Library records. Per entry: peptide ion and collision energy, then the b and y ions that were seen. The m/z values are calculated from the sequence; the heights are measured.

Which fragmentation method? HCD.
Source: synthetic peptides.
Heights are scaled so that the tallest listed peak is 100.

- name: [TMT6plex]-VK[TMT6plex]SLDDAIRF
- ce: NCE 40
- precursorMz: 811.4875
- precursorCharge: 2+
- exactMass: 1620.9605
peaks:
(322.187 7) = y(2)
(329.239 19) = b(1)
(435.271 4) = y(3)
(501.323 19) = b(5)++
(506.309 100) = y(4)
(558.837 83) = b(6)++
(594.355 30) = b(7)++
(621.336 59) = y(5)
(650.897 11) = b(8)++
(686.497 10) = b(2)
(728.948 10) = b(9)++
(736.362 4) = y(6)
(773.529 6) = b(3)
(886.613 3) = b(4)
(936.479 7) = y(8)
(1001.640 30) = b(5)
(1116.667 32) = b(6)
(1187.704 5) = b(7)
(1293.736 3) = y(9)
(1300.788 8) = b(8)
$$$$

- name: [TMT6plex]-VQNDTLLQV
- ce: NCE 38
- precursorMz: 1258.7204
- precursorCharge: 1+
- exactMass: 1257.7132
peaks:
(329.239 49) = b(1)
(457.297 36) = b(2)
(571.340 16) = b(3)
(686.367 100) = b(4)
(787.415 55) = b(5)
(900.499 30) = b(6)
(1013.583 16) = b(7)
(1141.641 4) = b(8)
$$$$

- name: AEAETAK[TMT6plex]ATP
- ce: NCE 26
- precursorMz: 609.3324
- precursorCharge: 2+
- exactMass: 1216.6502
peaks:
(116.071 52) = y(1)
(201.087 67) = b(2)
(217.118 39) = y(2)
(272.124 39) = b(3)
(401.167 27) = b(4)
(465.758 55) = b(7)++
(501.277 72) = b(8)++
(551.801 100) = b(9)++
(645.413 35) = y(4)
(817.498 36) = y(6)
(930.509 32) = b(7)
(1001.547 47) = b(8)
(1102.594 57) = b(9)
$$$$

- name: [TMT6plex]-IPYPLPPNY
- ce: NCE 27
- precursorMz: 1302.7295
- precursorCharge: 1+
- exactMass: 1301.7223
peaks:
(343.254 25) = b(1)
(393.177 2) = y(3)
(440.307 2) = b(2)
(490.230 91) = y(4)
(603.370 30) = b(3)
(700.366 18) = y(6)
(813.507 100) = b(5)
(863.430 4) = y(7)
(910.560 3) = b(6)
(960.483 59) = y(8)
(1121.656 4) = b(8)
$$$$

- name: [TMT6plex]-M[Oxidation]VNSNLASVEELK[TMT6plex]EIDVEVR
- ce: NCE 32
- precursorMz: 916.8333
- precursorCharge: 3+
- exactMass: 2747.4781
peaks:
(175.119 31) = y(1)
(274.187 88) = y(2)
(377.206 12) = b(1)
(403.230 6) = y(3)
(502.298 100) = y(4)
(608.859 6) = y(8)++
(617.325 12) = y(5)
(665.401 19) = y(9)++
(729.922 19) = y(10)++
(730.409 19) = y(6)
(791.392 12) = b(5)
(794.443 6) = y(11)++
(859.452 12) = y(7)
(887.493 12) = y(13)++
(923.012 6) = y(14)++
(945.524 6) = b(13)++
(979.554 6) = y(15)++
(1010.045 6) = b(14)++
(1036.575 6) = y(16)++
(1080.091 6) = y(17)++
(1124.101 38) = b(16)++
(1137.113 12) = y(18)++
(1186.647 12) = y(19)++
(1238.156 19) = b(18)++
(1287.690 6) = b(19)++
$$$$

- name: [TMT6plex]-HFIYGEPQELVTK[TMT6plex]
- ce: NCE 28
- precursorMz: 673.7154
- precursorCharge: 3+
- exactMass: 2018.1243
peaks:
(367.229 5) = b(1)
(376.276 28) = y(1)
(424.237 8) = b(5)++
(477.323 100) = y(2)
(488.758 11) = b(6)++
(514.298 15) = b(2)
(522.319 57) = y(7)++
(537.284 8) = b(7)++
(576.392 73) = y(3)
(601.314 21) = b(8)++
(627.382 23) = b(3)
(665.835 93) = b(9)++
(689.476 34) = y(4)
(722.377 23) = b(10)++
(790.445 13) = b(4)
(818.518 20) = y(5)
(847.466 10) = b(5)
(976.509 91) = b(6)
(1043.630 8) = y(7)
(1201.620 5) = b(8)
(1330.663 5) = b(9)
$$$$